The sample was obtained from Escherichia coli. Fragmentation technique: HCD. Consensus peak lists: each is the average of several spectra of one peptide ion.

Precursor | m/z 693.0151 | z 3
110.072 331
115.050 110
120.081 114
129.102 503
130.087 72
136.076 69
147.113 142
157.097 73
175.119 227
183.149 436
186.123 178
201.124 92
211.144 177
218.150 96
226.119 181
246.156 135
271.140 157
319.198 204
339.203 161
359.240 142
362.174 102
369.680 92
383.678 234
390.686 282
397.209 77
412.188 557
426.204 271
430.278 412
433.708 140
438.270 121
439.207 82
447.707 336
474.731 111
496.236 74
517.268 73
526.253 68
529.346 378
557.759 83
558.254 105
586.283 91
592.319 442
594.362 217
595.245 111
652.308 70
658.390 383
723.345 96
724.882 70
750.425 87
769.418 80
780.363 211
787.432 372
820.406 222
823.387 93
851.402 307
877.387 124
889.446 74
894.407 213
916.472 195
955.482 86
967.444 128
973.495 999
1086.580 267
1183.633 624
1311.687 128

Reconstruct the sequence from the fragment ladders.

The precursor's neutral mass is 2076.023 Da, given m/z 693.0151 and charge 3+.

y ions: C-terminus first, starting mass water plus a proton (19.018):
y1 175.119: +156.101 = R
y2 246.156: +71.037 = A
y3 359.240: +113.084 = L/I
y4 430.278: +71.038 = A
y5 529.346: +99.068 = V
y6 658.390: +129.044 = E
y7 787.432: +129.042 = E
y8 916.472: +129.040 = E
y9 973.495: +57.023 = G
y10 1086.580: +113.085 = L/I
y11 1183.633: +97.053 = P
y 1311.687: +128.054 = a gap that could be Q, or A + G
What remains between the final y ion and the whole peptide (MH+)? 765.34 = an unread stretch

b ladder from the N-terminus, baseline proton = 1.007:
b 115.050: +114.043 = tentatively N, or G + G
b 558.254: +443.204 = an unread stretch
b 894.407: +336.153 = an unread stretch

Given the precursor mass, the b ion at 558.254 and the y ion at 1311.687 break bonds that are 208.10 apart: a gap that could be A + H

That gives {114.043}{443.204}{208.10}{128.054}PLGEEEVALAR; these steps do not settle the rest. Mass does not tell L from I, so L stands for either.

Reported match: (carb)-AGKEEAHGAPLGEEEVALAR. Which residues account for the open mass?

114.043 = (carb)-A (calculated 114.043)
443.204 = GKEE (calculated 443.202)
208.10 = AH (calculated 208.096)
128.054 = GA (calculated 128.059)
Peptide mass: 2076.024 Da (calculated).

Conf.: 95%
Assigned peaks: 110.072 imm H, 115.050 b1, 175.119 y1, 183.149 int(PL-CO), 186.123 int(GK), 211.144 int(PL), 226.119 int(GAP), 246.156 y2, 339.203 int(GAPL), 359.240 y3, 383.678 b7(2+), 397.209 int(PLGE), 412.188 b8(2+), 430.278 y4, 447.707 b9(2+), 496.236 b10(2+), 526.253 int(PLGEE), 529.346 y5, 558.254 b5, 592.319 y11(2+), 658.390 y6, 724.882 y14(2+), 769.418 y7-H2O, 787.432 y7, 877.387 b9-NH3, 889.446 y17(2+), 894.407 b9, 916.472 y8, 955.482 y9-H2O, 973.495 y9, 1086.580 y10, 1183.633 y11, 1311.687 y13